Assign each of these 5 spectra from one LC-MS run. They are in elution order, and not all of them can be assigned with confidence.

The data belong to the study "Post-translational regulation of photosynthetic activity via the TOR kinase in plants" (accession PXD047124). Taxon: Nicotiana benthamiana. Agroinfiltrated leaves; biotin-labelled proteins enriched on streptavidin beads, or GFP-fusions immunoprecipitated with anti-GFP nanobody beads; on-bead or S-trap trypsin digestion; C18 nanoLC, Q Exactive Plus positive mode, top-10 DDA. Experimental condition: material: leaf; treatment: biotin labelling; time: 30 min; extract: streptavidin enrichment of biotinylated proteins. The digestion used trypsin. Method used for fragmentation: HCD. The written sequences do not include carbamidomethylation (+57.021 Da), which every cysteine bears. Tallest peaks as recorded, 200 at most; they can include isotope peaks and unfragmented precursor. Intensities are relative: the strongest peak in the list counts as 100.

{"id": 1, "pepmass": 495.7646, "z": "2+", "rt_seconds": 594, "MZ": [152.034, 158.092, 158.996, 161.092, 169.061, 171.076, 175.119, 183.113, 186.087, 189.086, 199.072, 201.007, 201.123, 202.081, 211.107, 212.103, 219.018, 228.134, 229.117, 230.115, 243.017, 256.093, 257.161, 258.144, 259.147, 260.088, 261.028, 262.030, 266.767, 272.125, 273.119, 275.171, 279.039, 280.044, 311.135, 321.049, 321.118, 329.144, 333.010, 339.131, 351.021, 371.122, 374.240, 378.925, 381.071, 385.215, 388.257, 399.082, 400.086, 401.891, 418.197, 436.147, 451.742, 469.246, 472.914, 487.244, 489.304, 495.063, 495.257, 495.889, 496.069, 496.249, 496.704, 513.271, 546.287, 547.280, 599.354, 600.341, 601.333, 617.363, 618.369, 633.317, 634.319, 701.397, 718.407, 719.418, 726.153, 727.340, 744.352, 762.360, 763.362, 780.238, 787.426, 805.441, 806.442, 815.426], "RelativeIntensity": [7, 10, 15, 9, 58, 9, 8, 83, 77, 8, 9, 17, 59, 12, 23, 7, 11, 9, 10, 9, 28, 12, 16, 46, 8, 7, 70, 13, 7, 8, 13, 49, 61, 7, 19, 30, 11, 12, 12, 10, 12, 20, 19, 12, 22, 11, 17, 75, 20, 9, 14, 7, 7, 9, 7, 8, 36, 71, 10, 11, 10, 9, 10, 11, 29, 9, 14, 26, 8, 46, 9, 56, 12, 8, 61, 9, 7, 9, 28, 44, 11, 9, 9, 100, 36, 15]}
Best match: ANSTQTLQK
Confidence: 99%
PTMs: none
Molecular formula: C40H71N13O16
Share of listed intensity explained: 35%
Ion assignments:
  158.09 a2
  169.06 b2-NH3
  186.09 b2
  256.09 b3-NH3
  257.16 y2-H2O
  258.14 y2-NH3
  259.15 y2-NH3 M+1
  273.12 b3
  275.17 y2
  388.26 y3
  487.24 prec-NH3++
  489.30 y4
  599.35 y5-H2O
  600.34 y5-NH3
  617.36 y5
  618.37 y5 M+1
  718.41 y6
  787.43 y7-H2O
  805.44 y7
  806.44 y7 M+1

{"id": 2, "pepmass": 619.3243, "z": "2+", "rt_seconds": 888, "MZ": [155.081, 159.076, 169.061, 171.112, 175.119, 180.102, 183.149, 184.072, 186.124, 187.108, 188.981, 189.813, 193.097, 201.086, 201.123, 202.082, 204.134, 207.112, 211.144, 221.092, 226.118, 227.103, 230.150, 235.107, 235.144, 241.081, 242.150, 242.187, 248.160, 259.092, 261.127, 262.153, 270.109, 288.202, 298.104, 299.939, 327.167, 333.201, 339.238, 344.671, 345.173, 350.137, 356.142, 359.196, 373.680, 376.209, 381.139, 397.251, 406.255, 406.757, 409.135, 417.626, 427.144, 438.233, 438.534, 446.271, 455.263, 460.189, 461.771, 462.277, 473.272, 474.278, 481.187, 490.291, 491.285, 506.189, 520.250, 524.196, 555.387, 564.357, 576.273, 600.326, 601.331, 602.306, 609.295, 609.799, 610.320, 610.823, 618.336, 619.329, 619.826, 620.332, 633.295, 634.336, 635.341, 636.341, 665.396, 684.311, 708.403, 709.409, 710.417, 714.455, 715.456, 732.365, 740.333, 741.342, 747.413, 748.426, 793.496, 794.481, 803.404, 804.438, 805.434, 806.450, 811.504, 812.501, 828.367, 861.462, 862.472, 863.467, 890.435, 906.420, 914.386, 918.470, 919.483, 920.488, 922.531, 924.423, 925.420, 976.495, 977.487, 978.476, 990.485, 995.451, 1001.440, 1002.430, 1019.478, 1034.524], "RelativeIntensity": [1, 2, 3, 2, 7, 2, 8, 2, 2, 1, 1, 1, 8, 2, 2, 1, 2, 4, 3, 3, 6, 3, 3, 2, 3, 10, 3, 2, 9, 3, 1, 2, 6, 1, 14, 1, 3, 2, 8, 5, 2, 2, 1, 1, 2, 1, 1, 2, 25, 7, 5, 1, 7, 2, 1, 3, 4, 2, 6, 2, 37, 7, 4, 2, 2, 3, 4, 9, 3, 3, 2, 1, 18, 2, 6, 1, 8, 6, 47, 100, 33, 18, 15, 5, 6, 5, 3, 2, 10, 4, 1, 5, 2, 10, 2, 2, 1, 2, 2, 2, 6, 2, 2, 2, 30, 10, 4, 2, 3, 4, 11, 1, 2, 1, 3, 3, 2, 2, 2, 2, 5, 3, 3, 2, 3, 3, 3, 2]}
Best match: (-17.03)-QGEEPLKPQTK
Confidence: 99%
PTMs: cyclisation to pyroglutamate on the N-terminus
Molecular formula: C54H88N14O19
Share of listed intensity explained: 32%
Ion assignments:
  169.06 b2
  230.15 y2-H2O
  248.16 y2
  270.11 a3
  298.10 b3
  327.17 int PQT
  339.24 int PLK
  359.20 y3-NH3
  397.25 y7-H2O++
  406.26 y7++
  406.76 y7++ M+1
  409.14 b4-H2O
  427.14 b4
  455.26 y4-H2O
  461.77 y8-H2O++
  462.28 y8-H2O++ M+1
  473.27 y4
  474.28 y4 M+1
  506.19 b5-H2O
  524.20 b5
  610.32 prec-H2O++
  610.82 prec-H2O++ M+1
  665.40 int PLKPQT
  714.46 y6
  715.46 y6 M+1
  793.50 y7-H2O
  794.48 y7-NH3
  811.50 y7
  812.50 y7 M+1
  922.53 y8-H2O
  990.49 b9

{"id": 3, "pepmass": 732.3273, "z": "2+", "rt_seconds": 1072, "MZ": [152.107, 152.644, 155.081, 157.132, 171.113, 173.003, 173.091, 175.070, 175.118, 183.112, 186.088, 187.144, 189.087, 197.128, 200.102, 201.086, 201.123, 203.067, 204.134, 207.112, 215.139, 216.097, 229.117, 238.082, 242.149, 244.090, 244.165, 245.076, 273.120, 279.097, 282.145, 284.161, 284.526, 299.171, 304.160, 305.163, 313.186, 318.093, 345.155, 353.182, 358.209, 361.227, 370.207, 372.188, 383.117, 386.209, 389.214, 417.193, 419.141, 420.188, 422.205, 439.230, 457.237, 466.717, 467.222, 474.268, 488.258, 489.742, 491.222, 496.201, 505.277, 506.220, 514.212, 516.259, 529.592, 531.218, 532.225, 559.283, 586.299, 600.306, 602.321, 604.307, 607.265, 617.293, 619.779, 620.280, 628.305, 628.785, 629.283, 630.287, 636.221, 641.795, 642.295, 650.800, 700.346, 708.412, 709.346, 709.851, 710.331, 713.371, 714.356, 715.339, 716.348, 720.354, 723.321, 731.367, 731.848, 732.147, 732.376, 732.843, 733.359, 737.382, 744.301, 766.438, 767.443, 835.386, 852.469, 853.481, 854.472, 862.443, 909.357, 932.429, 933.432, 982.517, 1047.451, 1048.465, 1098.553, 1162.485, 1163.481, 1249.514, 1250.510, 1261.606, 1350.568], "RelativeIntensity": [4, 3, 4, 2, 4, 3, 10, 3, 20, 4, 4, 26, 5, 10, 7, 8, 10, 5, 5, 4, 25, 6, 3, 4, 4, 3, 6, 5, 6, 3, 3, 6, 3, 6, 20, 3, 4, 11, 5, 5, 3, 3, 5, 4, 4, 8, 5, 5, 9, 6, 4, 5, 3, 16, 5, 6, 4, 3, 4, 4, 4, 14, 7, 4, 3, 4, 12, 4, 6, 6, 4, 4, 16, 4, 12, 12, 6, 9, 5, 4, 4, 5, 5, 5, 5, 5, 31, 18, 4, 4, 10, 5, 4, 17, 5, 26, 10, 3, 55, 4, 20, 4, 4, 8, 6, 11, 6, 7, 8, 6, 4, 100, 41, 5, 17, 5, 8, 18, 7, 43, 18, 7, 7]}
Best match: ITSDDPDLTSDER
Confidence: 50%
Not ruled out: LTSDDPDLTSDER (prob. 50%)
I/L variants: identical fragment masses.
Ion assignments (first sequence):
  175.07 int SD-CO
  175.12 y1
  187.14 a2
  189.09 int TS
  197.13 b2-H2O
  201.12 int DL-CO
  203.07 int SD
  215.14 b2
  229.12 int DL
  245.08 int DE
  284.16 b3-H2O
  304.16 y2
  305.16 y2 M+1
  318.09 int SDD
  417.19 b4
  419.14 int TSDD
  466.72 y8++
  467.22 y8++ M+1
  506.22 y4
  514.21 b5-H2O
  532.23 b5
  607.27 y5
  720.35 y6
  723.32 prec-H2O++
  744.30 b7
  835.39 y7
  932.43 y8
  933.43 y8 M+1
  1047.45 y9
  1162.49 y10
  1163.48 y10 M+1
  1249.51 y11
  1250.51 y11 M+1
  1350.57 y12

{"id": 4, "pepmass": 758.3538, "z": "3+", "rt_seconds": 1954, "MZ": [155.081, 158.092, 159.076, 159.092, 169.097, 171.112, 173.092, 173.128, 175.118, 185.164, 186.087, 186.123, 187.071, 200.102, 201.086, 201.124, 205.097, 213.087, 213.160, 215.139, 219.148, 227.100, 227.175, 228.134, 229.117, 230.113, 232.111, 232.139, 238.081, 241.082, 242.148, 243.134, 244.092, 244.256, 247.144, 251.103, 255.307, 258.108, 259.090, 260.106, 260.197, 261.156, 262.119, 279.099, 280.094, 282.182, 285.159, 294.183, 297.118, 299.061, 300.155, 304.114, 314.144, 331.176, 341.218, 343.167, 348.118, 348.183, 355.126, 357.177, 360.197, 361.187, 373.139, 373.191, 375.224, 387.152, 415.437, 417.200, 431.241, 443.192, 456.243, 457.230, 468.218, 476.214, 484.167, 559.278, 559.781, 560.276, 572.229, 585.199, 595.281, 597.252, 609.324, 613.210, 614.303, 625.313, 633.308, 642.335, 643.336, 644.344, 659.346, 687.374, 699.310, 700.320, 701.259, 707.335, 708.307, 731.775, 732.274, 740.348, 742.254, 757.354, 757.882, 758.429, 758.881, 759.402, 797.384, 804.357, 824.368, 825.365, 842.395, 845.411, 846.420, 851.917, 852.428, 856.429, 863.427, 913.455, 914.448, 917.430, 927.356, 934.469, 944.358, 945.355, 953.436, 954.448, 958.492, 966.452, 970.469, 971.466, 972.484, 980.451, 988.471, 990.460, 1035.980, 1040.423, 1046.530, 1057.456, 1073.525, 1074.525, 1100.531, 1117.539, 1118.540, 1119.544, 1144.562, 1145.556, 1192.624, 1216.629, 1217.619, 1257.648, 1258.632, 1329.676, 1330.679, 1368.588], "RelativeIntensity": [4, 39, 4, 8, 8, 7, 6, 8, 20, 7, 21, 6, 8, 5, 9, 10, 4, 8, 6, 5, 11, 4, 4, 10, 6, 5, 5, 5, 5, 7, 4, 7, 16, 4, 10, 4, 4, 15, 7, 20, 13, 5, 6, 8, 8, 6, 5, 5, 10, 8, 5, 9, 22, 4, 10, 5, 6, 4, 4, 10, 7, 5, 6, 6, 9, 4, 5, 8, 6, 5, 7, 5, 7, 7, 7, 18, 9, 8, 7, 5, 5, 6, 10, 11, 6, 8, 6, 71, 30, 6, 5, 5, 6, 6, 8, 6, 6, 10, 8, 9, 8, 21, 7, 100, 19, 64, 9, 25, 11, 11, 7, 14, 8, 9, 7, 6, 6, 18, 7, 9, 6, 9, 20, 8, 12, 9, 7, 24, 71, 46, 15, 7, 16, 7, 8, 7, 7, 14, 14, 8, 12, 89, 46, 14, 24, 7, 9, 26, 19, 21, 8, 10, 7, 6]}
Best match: NAQEEEGGELVFGGVDPNHFK
Confidence: 99%
PTMs: none
Molecular formula: C99H145N27O35
Share of listed intensity explained: 47%
Ion assignments:
  158.09 a2
  159.08 int EG-CO
  185.16 int LV-CO
  186.09 b2
  187.07 int EG
  200.10 int AQ
  205.10 int FG
  213.09 int DP
  213.16 int LV
  215.14 int EL-CO
  219.15 int VF-CO
  230.11 int QE-CO
  241.08 int EE-H2O
  243.13 int EL
  244.09 int EGG
  247.14 int VF
  258.11 int QE
  259.09 int EE
  262.12 int FGG
  294.18 y2
  297.12 b3-NH3
  300.16 int GEL
  314.14 b3
  357.18 int GGEL
  361.19 int VFGG
  387.15 int QEE
  431.24 y3
  443.19 b4
  457.23 y8++
  559.28 y10++
  559.78 y10++ M+1
  572.23 b5
  625.31 y5-NH3
  642.34 y5
  643.34 y5 M+1
  644.34 y5 M+2
  701.26 b6
  740.35 y6-NH3
  842.40 y16-H2O++
  856.43 y7
  913.46 y8
  944.36 b9
  945.36 b9 M+1
  953.44 y9-NH3
  970.47 y9
  971.47 y9 M+1
  980.45 y18++
  1035.98 y19-NH3++
  1040.42 b10-NH3
  1057.46 b10
  1100.53 y10-NH3
  1117.54 y10
  1118.54 y10 M+1
  1119.54 y10 M+2
  1216.63 y11
  1329.68 y12
  1330.68 y12 M+1

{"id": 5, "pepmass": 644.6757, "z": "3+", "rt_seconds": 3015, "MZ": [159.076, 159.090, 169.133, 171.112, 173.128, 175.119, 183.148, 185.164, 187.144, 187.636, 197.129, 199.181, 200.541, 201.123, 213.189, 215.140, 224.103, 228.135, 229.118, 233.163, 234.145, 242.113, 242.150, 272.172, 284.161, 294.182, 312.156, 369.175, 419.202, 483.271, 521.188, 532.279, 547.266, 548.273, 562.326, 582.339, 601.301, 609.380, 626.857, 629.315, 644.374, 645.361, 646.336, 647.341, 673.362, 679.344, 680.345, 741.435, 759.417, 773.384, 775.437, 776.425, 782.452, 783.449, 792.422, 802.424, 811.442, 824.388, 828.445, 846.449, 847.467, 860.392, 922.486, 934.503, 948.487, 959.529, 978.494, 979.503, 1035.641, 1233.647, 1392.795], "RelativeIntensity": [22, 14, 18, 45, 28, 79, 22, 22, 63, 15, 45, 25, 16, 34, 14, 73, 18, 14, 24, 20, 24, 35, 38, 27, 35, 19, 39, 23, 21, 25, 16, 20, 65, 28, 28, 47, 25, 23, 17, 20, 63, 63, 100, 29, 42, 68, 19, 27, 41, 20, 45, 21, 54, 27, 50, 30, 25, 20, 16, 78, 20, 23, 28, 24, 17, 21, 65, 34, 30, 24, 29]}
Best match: ASTLDGLDSLLSIVQM(+15.99)PR
Confidence: 99%
PTMs: oxidation on M16
Molecular formula: C82H142N22O29S
Share of listed intensity explained: 33%
Ion assignments:
  159.08 b2
  175.12 y1
  242.11 b3-H2O
  272.17 y2
  419.20 y3
  547.27 y4
  548.27 y4 M+1
  582.34 y5-CH4SO
  629.32 y5-NH3
  646.34 y5
  647.34 y5 M+1
  759.42 y6
  782.45 y7-CH4SO
  783.45 y7-CH4SO M+1
  828.45 y7-H2O
  846.45 y7
  860.39 b9
  922.49 y17-NH3++
  959.53 y8